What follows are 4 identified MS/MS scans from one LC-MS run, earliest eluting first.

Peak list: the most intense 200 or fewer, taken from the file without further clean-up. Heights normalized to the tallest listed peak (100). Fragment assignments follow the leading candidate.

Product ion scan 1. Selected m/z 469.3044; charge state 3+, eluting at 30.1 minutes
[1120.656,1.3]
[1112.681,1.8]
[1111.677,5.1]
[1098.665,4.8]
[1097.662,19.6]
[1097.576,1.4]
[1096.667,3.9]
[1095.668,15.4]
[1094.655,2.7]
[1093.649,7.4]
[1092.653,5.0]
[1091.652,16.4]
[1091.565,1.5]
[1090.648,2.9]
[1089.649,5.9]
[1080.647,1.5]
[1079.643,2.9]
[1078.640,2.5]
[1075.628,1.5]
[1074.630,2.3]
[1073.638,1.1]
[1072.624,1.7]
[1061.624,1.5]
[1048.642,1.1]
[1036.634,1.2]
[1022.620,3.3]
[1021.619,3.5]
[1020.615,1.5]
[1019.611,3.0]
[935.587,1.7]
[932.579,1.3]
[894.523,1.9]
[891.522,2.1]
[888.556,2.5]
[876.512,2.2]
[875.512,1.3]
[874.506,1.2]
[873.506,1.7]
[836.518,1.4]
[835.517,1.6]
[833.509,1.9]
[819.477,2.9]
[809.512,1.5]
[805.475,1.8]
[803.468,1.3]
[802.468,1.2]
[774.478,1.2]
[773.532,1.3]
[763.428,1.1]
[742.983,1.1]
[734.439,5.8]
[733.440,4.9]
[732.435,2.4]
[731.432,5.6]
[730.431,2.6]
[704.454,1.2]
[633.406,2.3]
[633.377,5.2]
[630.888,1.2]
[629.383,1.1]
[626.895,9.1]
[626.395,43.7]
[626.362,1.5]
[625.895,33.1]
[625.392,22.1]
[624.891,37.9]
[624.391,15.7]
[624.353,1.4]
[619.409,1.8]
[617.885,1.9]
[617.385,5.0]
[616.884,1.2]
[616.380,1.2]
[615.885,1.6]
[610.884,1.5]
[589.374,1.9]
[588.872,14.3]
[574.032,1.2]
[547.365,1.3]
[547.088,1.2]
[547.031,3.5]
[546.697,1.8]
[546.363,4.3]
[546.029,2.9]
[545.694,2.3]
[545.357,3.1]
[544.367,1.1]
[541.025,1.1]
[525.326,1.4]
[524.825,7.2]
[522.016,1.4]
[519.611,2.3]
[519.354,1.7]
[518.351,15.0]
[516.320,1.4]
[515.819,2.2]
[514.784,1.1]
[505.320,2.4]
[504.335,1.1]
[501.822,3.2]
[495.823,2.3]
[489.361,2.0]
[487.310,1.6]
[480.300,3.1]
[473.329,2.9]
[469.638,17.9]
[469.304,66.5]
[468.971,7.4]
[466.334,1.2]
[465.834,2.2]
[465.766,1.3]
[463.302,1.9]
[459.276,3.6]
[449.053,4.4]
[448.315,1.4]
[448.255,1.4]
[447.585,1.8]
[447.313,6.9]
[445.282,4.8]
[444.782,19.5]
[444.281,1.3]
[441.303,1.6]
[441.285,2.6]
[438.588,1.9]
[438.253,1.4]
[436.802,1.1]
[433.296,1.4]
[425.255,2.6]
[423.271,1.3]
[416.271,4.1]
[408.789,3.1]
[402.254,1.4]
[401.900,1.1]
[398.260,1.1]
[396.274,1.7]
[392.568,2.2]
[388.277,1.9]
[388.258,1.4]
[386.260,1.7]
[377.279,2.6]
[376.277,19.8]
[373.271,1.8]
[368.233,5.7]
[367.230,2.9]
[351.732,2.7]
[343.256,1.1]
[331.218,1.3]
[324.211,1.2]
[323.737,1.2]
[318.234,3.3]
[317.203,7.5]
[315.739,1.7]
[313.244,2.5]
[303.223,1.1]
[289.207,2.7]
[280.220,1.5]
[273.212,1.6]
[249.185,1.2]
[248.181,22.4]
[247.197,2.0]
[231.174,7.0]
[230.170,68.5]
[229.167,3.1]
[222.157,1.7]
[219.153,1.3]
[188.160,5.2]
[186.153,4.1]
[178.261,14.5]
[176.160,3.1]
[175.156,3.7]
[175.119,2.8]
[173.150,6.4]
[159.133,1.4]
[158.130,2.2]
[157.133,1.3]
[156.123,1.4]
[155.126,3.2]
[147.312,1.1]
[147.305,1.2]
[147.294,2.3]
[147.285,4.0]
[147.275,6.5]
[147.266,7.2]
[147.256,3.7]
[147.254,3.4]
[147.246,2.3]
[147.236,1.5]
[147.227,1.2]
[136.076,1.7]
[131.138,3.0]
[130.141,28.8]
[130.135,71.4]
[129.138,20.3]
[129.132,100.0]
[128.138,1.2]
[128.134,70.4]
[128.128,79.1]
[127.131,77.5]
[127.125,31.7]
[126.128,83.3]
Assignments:
y1 +K(tmt) 376.28
y2 +A 447.31
y3 +A 518.35
y4 +D 633.38
y5++ +K(tmt) 495.82
y6++ +V 545.36
b1 +(tmt)-S 317.20
b2 +V 416.27
b3 +K(tmt) 773.53
b4 +D 888.56
b4++ 444.78
b5++ +A 480.30
b6++ +A 515.82
y5-NH3++ 487.31
b2-H2O 398.26
a1 289.21
a2 388.28
p-H2O+++ 463.30
p+++ 469.30
intact tag 230.17
reporter 126.13
reporter 127.13
reporter 127.13
reporter 128.13
reporter 128.13
reporter 128.14
reporter 129.13
reporter 129.14
reporter 130.14
reporter 130.14
reporter 131.14
intact tag isotope 231.17
y1 isotope 377.28
b4++ isotope 445.28
y2 isotope 448.32
p+++ isotope 469.64
b6++ isotope 516.32
y3 isotope 519.35
Match: (tmt)-SVK(tmt)DAAK(tmt)
Confidence: 0.99

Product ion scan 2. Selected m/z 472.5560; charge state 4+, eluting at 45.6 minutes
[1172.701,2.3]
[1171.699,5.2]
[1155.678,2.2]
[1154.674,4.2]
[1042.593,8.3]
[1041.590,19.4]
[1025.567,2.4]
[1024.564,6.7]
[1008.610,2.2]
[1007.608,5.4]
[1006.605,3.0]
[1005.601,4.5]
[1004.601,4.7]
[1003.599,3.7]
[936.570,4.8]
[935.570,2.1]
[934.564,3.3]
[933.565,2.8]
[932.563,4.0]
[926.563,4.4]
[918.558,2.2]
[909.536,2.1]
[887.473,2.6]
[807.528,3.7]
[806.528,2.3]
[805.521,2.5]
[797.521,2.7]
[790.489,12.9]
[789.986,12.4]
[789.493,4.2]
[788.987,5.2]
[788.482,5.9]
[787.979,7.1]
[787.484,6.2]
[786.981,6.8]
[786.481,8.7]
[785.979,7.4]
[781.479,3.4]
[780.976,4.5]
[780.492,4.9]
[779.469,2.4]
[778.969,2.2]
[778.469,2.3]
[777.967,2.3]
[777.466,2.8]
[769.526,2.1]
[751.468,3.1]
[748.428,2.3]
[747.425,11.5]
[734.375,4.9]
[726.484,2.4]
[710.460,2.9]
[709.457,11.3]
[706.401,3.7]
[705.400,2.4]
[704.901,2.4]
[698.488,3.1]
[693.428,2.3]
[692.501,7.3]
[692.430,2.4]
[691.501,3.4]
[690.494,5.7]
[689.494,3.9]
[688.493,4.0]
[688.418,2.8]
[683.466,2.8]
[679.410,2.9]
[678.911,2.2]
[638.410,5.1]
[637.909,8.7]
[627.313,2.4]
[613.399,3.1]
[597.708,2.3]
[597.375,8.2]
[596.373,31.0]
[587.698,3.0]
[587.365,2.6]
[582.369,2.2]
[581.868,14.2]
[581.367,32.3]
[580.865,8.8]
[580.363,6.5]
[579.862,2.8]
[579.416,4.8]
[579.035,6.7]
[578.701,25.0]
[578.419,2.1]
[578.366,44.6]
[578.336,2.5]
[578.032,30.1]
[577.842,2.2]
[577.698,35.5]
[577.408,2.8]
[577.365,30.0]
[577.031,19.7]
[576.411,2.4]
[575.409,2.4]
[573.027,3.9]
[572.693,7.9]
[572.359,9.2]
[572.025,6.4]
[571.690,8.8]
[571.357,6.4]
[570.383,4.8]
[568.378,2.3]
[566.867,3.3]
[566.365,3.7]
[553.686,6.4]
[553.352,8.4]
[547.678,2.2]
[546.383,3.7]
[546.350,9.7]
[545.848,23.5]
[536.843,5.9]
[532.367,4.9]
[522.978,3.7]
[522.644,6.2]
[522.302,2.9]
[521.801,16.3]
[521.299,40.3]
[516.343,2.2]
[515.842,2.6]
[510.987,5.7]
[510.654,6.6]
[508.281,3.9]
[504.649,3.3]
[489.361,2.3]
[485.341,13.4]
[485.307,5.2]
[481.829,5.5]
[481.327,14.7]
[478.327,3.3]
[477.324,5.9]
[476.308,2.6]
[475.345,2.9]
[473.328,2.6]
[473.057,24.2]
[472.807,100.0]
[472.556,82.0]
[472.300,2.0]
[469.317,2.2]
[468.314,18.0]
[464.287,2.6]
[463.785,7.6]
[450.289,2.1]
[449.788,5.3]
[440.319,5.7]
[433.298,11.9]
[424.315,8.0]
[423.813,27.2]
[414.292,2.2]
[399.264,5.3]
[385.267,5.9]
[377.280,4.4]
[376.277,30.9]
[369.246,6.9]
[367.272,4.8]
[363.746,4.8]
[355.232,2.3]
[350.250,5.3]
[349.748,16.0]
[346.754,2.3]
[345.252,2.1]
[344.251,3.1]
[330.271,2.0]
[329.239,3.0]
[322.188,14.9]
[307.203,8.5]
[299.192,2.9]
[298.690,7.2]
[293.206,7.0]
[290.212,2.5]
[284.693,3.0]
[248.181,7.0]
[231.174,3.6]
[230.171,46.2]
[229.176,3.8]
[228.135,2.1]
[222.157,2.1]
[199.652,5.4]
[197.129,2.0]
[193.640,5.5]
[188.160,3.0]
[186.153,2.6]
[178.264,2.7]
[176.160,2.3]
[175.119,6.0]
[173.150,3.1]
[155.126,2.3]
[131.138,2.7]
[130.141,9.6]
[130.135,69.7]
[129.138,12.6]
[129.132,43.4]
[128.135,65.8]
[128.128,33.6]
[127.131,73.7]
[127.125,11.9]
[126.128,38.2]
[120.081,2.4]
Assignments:
y1 +K(tmt) 376.28
y2++ +K(tmt) 367.27
y3++ +L 423.81
y4++ +D 481.33
y5++ +E 545.85
y6++ +A 581.37
y7++ +L 637.91
y9++ +VQ 751.47
b1++ +(tmt)-R 193.64
b2 +V 485.34
b3 +Q 613.40
b3++ 307.20
b4 +L 726.48
b4++ 363.75
b5 +A 797.52
b5++ 399.26
b6 +E 926.56
b6++ 463.79
b7 +D 1041.59
b7++ 521.30
b8 +L 1154.67
b8++ 577.84
b9+++ +K(tmt) 504.65
y5-H2O++ 536.84
y6-H2O++ 572.36
b2-NH3 468.31
b3-NH3 596.37
b3-NH3++ 298.69
b4-NH3 709.46
b4-NH3++ 355.23
b5-NH3 780.49
b6-NH3 909.54
b7-NH3 1024.56
a4 698.49
a5 769.53
p++++ 472.56
VQ internal 228.14
intact tag 230.17
reporter 126.13
reporter 127.13
reporter 127.13
reporter 128.13
reporter 128.14
reporter 129.13
reporter 129.14
reporter 130.14
reporter 130.14
reporter 131.14
intact tag isotope 231.17
b3-NH3++ isotope 299.19
y1 isotope 377.28
y3++ isotope 424.32
b6++ isotope 464.29
b2-NH3 isotope 469.32
p++++ isotope 472.81
p++++ 2nd isotope 473.06
y4++ isotope 481.83
b7++ isotope 521.80
b7++ 2nd isotope 522.30
y5++ isotope 546.35
y6++ isotope 581.87
y6++ 2nd isotope 582.37
b3-NH3 isotope 597.38
y7++ isotope 638.41
b4-NH3 isotope 710.46
b7-NH3 isotope 1025.57
b7 isotope 1042.59
b8 isotope 1155.68
Match: (tmt)-RVQLAEDLK(tmt)K(tmt)
Confidence: 0.99

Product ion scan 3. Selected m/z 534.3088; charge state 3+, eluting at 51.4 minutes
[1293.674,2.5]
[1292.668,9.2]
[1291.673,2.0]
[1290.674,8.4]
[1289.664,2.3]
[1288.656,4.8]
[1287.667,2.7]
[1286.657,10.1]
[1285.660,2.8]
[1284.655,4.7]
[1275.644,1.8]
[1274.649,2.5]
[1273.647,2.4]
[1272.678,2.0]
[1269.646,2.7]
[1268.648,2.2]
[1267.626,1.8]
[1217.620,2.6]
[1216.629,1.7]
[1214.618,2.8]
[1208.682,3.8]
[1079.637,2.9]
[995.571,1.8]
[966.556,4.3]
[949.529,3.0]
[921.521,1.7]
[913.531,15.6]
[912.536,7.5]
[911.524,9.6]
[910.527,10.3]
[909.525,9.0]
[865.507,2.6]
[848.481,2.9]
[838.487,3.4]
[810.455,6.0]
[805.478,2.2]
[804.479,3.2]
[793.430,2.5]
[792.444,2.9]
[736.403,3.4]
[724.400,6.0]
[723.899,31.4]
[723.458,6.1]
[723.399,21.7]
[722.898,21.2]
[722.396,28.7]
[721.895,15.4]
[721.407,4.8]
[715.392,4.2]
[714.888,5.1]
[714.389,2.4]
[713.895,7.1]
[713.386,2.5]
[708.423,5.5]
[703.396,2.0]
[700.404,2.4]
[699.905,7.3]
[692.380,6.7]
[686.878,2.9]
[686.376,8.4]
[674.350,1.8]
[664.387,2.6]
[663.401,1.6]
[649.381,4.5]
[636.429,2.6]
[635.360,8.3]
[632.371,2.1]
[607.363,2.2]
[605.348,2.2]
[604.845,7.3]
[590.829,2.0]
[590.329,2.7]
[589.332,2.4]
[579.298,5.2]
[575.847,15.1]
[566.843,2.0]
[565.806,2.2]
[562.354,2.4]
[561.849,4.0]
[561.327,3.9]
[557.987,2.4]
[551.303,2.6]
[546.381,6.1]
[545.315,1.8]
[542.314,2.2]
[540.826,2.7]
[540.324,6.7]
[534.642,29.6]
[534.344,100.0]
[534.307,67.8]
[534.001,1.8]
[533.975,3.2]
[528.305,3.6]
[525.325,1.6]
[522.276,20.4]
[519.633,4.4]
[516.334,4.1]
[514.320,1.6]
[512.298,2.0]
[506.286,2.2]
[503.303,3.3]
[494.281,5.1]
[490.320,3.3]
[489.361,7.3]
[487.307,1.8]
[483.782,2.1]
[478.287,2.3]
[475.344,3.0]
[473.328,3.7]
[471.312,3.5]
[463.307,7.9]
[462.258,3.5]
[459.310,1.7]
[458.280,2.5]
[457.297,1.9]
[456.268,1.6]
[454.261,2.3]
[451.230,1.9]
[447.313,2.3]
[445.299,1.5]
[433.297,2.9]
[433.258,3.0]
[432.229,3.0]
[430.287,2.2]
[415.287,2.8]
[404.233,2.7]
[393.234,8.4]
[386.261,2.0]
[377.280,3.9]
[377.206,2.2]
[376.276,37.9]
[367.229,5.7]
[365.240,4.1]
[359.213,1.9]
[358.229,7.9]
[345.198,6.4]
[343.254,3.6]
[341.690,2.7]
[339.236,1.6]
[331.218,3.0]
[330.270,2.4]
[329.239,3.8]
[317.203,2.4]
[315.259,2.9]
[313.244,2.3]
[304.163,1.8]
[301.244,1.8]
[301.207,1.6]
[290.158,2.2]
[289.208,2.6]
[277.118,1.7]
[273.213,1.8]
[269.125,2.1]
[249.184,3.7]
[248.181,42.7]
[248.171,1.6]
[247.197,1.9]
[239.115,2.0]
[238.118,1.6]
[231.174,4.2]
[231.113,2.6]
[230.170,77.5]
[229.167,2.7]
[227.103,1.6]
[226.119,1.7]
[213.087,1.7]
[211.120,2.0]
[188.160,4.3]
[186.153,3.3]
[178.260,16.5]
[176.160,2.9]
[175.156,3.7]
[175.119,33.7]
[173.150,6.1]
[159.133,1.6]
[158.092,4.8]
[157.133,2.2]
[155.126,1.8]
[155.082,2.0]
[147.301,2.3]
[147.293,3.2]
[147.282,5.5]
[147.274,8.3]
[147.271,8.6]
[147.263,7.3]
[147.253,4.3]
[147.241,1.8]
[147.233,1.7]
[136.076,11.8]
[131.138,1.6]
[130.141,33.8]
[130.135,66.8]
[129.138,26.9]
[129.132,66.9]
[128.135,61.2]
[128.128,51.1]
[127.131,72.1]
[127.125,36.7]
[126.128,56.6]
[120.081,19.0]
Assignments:
y1 +R 175.12
y2 +E 304.16
y3 +F 451.23
y3++ 226.12
y5 +GK(tmt) 865.51
y5++ 433.26
y6 +T 966.56
y6++ 483.78
y7 +L 1079.64
y7++ 540.32
y8 +E 1208.68
y8++ 604.85
b1 +(tmt)-Y 393.23
b2 +E 522.28
b3 +L 635.36
b4 +T 736.40
b5 +G 793.43
b6++ +K(tmt) 575.85
b7++ +F 649.38
y1-NH3 158.09
y5-NH3 848.48
y6-NH3 949.53
b6-H2O++ 566.84
a1 365.24
a2 494.28
a3 607.36
p-H2O+++ 528.31
p+++ 534.31
TGK(tmt) internal 516.33
GK(tmt)F internal 562.35
TGK(tmt)F internal 663.40
immonium F 120.08
immonium Y 136.08
intact tag 230.17
reporter 126.13
reporter 127.13
reporter 127.13
reporter 128.13
reporter 128.14
reporter 129.13
reporter 129.14
reporter 130.14
reporter 130.14
reporter 131.14
intact tag isotope 231.17
p+++ isotope 534.64
y7++ isotope 540.83
y8++ isotope 605.35
Match: (tmt)-YELTGK(tmt)FER
Confidence: 0.99

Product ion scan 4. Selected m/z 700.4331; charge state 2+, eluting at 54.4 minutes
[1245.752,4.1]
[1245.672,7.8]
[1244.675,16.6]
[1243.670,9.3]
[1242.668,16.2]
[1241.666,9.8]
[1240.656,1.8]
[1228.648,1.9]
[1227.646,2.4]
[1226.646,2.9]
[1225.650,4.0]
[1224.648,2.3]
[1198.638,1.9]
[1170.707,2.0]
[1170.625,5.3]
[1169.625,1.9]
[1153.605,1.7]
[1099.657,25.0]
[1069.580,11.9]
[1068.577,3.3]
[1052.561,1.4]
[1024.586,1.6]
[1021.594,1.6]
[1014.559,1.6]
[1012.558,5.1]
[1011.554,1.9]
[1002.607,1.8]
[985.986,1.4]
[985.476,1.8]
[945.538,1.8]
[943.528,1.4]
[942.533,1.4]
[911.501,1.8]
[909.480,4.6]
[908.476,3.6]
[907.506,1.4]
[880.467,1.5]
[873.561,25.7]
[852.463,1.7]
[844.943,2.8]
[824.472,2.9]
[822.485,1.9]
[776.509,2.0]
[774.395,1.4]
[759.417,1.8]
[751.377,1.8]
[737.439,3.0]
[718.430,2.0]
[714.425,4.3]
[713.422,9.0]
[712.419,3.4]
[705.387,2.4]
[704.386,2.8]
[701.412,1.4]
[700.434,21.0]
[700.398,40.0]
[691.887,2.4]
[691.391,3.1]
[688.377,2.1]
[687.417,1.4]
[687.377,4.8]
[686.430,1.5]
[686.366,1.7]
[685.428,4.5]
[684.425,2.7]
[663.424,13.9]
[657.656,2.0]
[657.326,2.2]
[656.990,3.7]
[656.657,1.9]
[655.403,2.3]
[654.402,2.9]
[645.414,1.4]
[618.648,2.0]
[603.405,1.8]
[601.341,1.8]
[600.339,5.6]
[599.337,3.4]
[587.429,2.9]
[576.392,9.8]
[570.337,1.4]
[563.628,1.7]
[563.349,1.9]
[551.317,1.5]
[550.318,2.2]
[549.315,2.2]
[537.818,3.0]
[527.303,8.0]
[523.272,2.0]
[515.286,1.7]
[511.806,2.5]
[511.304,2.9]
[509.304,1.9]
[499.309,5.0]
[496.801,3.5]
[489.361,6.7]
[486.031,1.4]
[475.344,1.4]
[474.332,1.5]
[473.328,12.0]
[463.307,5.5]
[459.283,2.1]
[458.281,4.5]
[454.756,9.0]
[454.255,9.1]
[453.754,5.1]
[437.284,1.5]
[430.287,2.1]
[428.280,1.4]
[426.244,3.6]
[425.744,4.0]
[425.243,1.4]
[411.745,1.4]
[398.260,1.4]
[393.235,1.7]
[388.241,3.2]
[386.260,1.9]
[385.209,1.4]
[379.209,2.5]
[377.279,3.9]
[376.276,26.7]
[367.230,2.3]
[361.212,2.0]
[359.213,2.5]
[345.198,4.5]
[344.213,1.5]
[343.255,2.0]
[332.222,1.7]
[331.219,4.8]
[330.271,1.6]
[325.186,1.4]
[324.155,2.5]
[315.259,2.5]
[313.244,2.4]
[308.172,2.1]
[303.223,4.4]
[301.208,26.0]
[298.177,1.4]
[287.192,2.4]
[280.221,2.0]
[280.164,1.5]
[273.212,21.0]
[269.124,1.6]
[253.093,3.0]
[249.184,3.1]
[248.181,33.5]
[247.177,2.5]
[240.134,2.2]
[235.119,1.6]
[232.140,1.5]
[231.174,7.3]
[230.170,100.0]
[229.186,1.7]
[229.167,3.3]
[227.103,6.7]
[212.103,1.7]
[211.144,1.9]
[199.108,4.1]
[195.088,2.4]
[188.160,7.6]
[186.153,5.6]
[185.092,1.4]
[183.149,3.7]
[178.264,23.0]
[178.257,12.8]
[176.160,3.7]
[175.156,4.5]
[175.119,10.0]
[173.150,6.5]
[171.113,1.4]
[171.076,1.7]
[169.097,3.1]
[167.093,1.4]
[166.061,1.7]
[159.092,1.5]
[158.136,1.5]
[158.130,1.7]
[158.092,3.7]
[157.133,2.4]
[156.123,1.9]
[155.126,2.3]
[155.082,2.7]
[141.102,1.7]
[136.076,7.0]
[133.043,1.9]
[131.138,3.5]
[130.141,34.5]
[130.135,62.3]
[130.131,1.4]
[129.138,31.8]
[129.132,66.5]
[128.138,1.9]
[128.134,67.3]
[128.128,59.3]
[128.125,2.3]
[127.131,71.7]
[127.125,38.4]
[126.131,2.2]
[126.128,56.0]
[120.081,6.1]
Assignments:
y1 +K(tmt) 376.28
y2 +L 489.36
y3 +S 576.39
y4 +S 663.42
y5 +L 776.51
y6 +P 873.56
y6++ 437.28
y7 +E 1002.61
y8 +P 1099.66
b1 +(tmt)-A 301.21
b2 +P 398.26
b3 +E 527.30
b5 +PL 737.44
b6 +S 824.47
b7 +S 911.50
b8 +L 1024.59
y4-H2O 645.41
y6-H2O++ 428.28
a1 273.21
a3 499.31
p++ 700.43
PLS-H2O internal 280.16
PLS internal 298.18
PEP internal 324.16
PLSS internal 385.21
intact tag 230.17
reporter 126.13
reporter 126.13
reporter 127.13
reporter 127.13
reporter 128.13
reporter 128.13
reporter 128.13
reporter 128.14
reporter 129.13
reporter 129.14
reporter 130.13
reporter 130.14
reporter 130.14
reporter 131.14
intact tag isotope 231.17
y1 isotope 377.28
Match: (tmt)-APEPLSSLK(tmt)
Confidence: 0.99
Looks chimeric with: (tmt)-TGPNLHGLFGR/2 at m/z 699.40, with y1 175.12, y2 232.14, y3 379.21, b2 388.24, y5 549.32, b4 599.34, b5 712.42

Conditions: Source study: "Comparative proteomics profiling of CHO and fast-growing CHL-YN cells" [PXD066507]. In terms of species, the sample is from Cricetulus griseus. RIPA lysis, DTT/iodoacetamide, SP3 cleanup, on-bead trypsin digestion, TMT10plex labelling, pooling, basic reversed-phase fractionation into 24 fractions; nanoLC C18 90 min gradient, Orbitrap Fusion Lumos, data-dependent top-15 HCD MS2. Experimental condition: tmt channels: CHO-K1-IgG cells, CHL-YN-IgG cells, lung tissue (triplicates); fraction: 12. The protease here was trypsin. Fragment spectra were generated by HCD and measured on Orbitrap Fusion Lumos.